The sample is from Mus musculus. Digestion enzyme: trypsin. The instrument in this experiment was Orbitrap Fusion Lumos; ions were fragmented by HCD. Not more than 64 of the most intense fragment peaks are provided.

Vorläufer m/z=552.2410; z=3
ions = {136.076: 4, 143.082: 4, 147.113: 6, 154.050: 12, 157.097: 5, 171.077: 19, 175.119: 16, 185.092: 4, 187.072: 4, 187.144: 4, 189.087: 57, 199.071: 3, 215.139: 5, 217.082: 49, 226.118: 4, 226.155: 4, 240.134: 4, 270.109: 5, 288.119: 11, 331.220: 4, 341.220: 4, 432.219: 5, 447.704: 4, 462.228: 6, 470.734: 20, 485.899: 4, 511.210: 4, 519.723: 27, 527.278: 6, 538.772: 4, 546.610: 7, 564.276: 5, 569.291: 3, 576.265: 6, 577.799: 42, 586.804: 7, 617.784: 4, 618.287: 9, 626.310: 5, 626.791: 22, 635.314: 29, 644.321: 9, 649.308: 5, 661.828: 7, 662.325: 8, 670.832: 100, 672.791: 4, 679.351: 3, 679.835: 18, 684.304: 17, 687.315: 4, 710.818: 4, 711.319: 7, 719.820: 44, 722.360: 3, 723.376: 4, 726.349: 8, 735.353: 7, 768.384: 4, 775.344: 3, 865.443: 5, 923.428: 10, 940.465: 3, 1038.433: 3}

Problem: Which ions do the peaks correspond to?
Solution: 175.12 -> y1 | 432.22 -> y3 | 618.29 -> y5 | 1038.43 -> y8 | 519.72 -> y8++ | 576.27 -> y9++ | 626.79 -> y10++ | 684.30 -> y11++ | 719.82 -> y12++ | 217.08 -> b2 | 288.12 -> b3 | 940.47 -> y8-H3PO4 | 470.73 -> y8-H3PO4++ | 511.21 -> y8-NH3++ | 527.28 -> y9-H3PO4++ | 577.80 -> y10-H3PO4++ | 617.78 -> y10-H2O++ | 635.31 -> y11-H3PO4++ | 670.83 -> y12-H3PO4++ | 710.82 -> y12-H2O++ | 735.35 -> y13-H3PO4++ | 775.34 -> y13-H2O++ | 199.07 -> b2-H2O | 270.11 -> b3-H2O | 189.09 -> a2 | 187.07 -> int(AD) | 187.14 -> int(TL-CO) | 215.14 -> int(TL) | 711.32 -> y12-H2O++ iso1

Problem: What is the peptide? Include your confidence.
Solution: SEADTLPRS(ph)GEQER
Reliability: very strong

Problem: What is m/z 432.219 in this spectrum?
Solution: m/z 432.219 represents y3, namely the last 3 residues (QER), charge 1+.

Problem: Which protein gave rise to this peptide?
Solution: Hepatic and glial cell adhesion molecule (Hepacam, Q640R3), residues 293 to 306.

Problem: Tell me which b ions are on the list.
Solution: b2 and b3.